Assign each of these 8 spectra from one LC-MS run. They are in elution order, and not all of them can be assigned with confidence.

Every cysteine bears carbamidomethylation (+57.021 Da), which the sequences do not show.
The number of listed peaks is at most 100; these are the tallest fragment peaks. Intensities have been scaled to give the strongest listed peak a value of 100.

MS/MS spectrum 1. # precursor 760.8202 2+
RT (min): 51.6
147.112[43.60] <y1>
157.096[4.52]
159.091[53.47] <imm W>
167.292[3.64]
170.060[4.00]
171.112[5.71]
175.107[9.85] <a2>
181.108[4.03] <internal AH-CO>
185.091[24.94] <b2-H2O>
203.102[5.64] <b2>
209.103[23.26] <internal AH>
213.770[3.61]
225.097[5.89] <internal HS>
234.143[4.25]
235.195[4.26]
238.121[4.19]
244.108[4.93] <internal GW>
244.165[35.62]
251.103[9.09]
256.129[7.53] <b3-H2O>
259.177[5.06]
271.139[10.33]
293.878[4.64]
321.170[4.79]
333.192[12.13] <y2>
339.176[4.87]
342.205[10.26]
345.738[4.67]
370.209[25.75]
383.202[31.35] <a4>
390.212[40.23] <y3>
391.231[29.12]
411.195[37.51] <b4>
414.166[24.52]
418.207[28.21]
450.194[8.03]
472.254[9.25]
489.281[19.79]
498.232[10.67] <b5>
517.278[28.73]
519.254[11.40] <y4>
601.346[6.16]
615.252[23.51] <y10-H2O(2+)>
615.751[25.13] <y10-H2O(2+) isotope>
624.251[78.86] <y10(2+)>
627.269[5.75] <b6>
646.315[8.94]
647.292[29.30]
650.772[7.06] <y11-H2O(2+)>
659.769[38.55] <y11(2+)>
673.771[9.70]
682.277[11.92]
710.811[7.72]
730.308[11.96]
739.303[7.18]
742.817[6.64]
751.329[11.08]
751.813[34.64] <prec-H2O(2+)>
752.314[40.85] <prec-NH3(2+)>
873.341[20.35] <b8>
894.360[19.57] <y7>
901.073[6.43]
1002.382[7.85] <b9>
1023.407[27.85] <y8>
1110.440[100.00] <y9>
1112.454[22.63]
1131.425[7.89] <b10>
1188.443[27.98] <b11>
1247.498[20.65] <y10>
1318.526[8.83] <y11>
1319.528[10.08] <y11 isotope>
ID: TTAHSEMDEEGWK, near certain

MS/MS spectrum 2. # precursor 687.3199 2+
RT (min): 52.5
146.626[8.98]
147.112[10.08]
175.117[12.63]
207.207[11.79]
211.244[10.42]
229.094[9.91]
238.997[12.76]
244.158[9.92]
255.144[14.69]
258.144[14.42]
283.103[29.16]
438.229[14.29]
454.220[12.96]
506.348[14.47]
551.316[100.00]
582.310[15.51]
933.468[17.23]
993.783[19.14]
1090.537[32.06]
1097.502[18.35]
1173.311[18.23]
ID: no reliable match

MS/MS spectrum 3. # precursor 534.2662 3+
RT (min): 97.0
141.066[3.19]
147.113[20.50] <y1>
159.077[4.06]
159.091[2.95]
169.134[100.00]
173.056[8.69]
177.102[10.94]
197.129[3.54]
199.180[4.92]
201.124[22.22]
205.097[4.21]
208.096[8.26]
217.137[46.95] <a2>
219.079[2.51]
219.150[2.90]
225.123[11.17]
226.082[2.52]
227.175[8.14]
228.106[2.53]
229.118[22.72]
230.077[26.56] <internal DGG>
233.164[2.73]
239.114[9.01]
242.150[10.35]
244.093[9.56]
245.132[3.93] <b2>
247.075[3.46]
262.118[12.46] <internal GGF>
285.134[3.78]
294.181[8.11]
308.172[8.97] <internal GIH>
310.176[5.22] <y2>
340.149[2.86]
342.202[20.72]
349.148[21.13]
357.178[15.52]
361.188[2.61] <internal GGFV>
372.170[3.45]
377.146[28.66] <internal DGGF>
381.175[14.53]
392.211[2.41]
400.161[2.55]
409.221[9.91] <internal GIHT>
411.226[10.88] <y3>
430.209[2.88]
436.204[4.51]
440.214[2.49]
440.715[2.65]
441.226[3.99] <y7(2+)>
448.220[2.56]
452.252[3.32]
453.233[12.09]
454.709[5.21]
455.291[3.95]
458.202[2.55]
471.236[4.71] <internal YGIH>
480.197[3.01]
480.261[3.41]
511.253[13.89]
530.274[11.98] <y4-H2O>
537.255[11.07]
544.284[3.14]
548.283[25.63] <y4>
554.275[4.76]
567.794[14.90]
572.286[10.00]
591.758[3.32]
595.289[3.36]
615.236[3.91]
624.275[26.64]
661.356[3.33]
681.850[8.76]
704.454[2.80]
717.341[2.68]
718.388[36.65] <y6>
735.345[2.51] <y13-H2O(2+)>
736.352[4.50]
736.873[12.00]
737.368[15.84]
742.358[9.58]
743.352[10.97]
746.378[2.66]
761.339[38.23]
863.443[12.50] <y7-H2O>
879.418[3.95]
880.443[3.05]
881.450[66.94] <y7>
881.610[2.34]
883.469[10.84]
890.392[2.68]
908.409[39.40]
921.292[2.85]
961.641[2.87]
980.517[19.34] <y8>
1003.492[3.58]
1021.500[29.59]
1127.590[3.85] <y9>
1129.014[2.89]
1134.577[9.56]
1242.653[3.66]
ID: LMDGGFVYGIHTYK, near certain

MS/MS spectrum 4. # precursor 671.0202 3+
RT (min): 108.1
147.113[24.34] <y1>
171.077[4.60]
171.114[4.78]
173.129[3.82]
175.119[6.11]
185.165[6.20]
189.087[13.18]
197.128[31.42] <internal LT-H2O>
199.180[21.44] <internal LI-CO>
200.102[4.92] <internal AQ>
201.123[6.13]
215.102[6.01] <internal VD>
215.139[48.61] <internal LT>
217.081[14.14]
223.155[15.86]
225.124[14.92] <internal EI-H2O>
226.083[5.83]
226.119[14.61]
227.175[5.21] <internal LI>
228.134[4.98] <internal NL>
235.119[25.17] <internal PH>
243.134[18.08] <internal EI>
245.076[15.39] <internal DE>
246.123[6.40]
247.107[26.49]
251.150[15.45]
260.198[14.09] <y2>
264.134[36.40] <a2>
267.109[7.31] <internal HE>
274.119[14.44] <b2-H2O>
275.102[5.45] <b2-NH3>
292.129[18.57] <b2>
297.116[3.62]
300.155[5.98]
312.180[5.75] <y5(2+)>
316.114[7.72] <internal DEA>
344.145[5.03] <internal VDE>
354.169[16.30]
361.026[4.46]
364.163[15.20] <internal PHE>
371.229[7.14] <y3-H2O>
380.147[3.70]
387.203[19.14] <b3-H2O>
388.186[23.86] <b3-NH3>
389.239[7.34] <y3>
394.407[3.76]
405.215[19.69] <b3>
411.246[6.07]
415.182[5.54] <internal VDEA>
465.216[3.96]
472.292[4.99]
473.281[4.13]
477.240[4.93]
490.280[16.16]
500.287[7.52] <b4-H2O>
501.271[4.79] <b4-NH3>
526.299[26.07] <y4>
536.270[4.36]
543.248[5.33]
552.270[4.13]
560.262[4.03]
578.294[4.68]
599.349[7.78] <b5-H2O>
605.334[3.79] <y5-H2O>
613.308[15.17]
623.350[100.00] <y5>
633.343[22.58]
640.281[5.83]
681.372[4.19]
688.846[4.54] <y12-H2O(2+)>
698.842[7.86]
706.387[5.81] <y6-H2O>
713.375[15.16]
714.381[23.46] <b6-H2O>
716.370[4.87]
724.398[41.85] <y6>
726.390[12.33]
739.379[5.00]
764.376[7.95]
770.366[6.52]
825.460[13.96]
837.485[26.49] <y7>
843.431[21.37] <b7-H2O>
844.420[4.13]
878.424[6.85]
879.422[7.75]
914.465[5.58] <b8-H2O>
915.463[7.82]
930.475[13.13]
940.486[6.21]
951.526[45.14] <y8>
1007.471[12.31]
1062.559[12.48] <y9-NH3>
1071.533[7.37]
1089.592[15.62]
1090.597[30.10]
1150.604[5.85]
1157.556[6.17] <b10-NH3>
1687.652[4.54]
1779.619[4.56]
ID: QYLIVDEAQNLTPHEIK, near certain
Likely co-fragmented peptide: SEYNTSASVMDVLSDHVR/3 at m/z 670.65, with 175.119 = y1; 217.081 = b2; 380.147 = b3; 411.246 = y3; 613.308 = y5; 726.390 = y6; 825.460 = y7; 940.486 = y8; 1071.533 = y9

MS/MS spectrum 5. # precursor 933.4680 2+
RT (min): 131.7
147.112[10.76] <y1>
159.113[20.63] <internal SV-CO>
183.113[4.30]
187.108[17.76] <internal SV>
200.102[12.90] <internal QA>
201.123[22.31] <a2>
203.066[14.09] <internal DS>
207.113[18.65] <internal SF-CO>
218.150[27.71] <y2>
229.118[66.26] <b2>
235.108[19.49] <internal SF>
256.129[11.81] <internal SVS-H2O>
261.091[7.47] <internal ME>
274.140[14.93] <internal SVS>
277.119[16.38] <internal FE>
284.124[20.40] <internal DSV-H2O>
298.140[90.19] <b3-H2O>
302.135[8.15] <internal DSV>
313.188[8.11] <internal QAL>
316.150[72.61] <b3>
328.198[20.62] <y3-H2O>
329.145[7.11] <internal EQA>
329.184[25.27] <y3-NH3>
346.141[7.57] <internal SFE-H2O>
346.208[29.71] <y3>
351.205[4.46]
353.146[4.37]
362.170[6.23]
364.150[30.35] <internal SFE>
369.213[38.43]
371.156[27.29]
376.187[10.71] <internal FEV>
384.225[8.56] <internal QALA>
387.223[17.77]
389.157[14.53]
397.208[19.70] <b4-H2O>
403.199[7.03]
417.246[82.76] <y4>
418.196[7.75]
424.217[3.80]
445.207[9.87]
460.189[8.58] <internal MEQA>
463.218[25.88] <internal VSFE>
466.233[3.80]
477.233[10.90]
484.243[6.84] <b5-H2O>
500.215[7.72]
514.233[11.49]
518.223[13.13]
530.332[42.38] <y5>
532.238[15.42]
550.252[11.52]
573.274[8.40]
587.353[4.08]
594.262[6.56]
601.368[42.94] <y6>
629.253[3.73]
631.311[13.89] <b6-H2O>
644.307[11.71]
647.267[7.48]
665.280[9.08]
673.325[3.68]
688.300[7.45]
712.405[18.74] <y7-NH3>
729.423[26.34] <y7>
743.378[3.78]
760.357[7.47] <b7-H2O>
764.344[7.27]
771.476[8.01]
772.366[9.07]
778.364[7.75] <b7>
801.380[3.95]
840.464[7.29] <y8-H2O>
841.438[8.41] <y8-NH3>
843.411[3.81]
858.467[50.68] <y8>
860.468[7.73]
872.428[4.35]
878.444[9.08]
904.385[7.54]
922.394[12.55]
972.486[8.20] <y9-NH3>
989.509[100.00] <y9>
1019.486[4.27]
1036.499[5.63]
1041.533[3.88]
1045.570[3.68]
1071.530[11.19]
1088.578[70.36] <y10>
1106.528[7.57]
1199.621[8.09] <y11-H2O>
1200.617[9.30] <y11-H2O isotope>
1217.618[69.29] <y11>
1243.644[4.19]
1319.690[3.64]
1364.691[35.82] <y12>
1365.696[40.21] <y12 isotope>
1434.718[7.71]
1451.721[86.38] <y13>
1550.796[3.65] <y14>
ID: IDSVSFEVMEQALAQAK, near certain

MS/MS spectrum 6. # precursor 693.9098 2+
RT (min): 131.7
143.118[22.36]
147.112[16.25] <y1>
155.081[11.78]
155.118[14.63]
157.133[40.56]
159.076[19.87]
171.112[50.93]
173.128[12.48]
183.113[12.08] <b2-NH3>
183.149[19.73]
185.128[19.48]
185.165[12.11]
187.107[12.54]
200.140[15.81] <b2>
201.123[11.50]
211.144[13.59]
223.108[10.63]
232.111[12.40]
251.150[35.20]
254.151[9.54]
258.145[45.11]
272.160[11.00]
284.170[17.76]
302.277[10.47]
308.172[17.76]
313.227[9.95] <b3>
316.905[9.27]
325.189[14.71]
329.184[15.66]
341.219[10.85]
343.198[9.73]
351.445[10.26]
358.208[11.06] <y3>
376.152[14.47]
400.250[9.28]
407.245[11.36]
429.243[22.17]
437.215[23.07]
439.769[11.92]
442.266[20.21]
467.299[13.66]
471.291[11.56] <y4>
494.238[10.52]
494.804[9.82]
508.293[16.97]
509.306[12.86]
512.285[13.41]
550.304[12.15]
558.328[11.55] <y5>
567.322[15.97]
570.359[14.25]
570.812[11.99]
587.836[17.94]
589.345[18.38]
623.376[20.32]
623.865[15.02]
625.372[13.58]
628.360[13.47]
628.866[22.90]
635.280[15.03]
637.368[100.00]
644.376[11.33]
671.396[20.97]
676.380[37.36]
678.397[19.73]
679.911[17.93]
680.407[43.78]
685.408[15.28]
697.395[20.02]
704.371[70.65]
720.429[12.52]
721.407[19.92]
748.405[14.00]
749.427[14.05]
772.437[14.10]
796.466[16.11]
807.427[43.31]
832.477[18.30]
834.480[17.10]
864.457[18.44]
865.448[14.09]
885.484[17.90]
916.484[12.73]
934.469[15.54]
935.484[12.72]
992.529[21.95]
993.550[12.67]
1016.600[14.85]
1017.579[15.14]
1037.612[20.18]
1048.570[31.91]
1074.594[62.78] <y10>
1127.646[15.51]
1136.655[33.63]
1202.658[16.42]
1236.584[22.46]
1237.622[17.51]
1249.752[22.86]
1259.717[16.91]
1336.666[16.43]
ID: AKLFGQALSLNPK, toss-up

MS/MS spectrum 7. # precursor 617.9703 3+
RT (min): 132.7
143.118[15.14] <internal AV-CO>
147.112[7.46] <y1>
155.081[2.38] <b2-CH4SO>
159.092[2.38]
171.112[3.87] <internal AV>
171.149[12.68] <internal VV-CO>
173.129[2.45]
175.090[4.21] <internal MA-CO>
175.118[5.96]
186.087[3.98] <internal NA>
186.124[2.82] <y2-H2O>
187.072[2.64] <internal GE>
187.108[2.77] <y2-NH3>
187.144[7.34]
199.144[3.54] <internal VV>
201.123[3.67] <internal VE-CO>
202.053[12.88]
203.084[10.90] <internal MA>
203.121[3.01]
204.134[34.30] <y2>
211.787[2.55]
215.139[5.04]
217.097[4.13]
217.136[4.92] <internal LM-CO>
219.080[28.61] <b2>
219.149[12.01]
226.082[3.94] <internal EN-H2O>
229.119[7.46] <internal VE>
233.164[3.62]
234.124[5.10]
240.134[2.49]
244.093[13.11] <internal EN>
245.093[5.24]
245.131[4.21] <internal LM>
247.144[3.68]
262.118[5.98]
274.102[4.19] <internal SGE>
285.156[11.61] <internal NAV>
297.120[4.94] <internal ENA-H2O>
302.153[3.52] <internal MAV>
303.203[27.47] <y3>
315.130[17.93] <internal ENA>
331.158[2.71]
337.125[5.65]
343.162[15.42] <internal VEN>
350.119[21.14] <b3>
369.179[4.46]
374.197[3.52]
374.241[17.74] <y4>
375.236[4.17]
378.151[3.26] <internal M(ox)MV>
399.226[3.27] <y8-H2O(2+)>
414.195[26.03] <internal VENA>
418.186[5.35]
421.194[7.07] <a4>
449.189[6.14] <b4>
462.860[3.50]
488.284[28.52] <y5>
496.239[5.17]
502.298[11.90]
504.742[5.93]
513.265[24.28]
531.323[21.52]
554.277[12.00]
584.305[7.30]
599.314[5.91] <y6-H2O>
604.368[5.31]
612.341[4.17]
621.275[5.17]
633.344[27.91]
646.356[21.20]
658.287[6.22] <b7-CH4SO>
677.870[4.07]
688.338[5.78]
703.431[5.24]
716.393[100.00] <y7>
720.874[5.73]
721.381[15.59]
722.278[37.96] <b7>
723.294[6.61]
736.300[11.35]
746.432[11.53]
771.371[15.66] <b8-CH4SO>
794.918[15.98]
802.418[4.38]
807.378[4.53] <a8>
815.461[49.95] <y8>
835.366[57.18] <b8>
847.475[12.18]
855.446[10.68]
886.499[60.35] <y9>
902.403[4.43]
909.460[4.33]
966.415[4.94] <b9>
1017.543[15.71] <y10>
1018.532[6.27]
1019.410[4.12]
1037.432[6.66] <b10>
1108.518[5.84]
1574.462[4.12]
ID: AM(ox)MVSGELMAVVENAVGK, very likely; AMM(ox)VSGELMAVVENAVGK, long shot
The doubt is over which residue is modified.

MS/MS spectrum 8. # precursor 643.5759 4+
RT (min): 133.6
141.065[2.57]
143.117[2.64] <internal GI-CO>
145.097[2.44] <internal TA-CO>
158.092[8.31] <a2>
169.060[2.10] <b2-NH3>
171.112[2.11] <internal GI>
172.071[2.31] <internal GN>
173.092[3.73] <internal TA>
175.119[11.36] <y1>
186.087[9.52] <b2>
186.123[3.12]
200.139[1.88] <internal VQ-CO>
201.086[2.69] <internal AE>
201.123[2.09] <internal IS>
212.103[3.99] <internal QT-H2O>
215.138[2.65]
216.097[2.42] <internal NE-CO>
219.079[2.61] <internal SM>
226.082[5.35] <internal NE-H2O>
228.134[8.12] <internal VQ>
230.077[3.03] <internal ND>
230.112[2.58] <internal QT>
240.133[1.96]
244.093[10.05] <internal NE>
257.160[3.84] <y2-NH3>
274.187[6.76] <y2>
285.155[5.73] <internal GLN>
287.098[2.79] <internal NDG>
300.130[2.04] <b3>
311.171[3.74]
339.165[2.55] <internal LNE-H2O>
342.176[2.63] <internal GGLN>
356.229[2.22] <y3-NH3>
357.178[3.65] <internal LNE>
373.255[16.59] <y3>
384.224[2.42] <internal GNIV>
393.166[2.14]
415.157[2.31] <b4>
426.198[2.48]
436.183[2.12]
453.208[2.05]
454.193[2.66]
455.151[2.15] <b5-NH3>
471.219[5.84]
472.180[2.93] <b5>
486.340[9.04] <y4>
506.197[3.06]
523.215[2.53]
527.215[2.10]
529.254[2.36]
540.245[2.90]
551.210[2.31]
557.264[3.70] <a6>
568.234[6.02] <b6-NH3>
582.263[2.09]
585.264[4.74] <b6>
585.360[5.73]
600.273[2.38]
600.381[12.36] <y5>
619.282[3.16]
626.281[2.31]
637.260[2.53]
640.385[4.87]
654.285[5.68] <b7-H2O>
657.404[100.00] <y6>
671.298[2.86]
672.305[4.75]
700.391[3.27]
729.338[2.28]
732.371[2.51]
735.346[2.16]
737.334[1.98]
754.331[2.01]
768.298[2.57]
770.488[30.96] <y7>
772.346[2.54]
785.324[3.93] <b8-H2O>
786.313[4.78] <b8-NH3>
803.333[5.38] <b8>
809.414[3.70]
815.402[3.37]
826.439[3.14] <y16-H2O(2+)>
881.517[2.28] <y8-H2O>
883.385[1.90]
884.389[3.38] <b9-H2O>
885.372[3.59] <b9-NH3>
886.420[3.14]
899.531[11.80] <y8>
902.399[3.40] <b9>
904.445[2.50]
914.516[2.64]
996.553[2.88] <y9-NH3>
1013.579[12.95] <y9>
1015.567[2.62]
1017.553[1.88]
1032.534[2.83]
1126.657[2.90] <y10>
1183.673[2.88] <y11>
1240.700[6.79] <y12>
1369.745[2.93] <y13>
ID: NANDGISMVQTAEGGLNEIGNIVVR, near certain

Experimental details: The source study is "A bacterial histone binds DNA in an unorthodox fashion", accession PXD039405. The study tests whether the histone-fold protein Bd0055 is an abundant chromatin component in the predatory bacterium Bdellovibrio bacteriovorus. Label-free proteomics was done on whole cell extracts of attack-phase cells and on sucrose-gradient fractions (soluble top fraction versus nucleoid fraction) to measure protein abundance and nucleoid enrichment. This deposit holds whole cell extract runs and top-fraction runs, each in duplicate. Recorded for this sample: organism: Bdellovibrio bacteriovorus; material: cells; extract: whole cell extract; method: Q Exactive, HCD, 120 min gradient. The protease here was trypsin. For these spectra the fragmentation method was HCD.